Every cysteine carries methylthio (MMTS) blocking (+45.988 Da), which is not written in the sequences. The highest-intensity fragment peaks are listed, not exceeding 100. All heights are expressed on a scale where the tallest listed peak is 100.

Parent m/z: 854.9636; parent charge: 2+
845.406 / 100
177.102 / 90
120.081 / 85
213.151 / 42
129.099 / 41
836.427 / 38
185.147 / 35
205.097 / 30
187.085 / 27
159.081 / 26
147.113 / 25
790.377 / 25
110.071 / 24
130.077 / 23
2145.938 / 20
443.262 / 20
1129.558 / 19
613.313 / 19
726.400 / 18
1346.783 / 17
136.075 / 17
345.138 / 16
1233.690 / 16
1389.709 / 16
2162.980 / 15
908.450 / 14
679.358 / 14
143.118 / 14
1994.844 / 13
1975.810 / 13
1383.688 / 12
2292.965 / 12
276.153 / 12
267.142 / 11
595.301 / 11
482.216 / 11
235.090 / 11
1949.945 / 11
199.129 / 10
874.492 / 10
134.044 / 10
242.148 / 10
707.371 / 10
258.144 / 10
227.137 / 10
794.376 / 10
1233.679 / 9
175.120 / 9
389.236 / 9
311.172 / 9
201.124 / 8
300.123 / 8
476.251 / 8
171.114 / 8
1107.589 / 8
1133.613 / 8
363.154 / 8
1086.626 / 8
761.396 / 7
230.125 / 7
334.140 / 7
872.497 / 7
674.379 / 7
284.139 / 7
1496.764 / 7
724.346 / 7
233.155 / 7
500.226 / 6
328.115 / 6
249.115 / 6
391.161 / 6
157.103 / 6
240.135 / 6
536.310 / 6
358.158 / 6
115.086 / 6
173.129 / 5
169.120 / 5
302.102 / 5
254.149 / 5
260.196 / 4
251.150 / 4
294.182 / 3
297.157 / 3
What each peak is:
y1 +D	134.044
y2 +T	235.090
y3 +Q	363.154
y12	1383.688
y13 +I	1496.764
b10	1086.626
b11 +F	1233.690
b12 +I	1346.783
y3-H2O	345.138
imm. F	120.081
ID: VLISSTKPLM[Oxidation]FIQTD
Posterior probability: 75%
Other contenders: VLISSTKP[Oxidation]LMFIQTD 10%
Positional isomers that this scan does not fully resolve.

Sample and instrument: The origin of the sample is Acipenser baerii. Sample conditions: material: seminal plasma; treatment: LH-RH injection. The peptides result from digestion with trypsin. Measured on Orbitrap Exploris 480.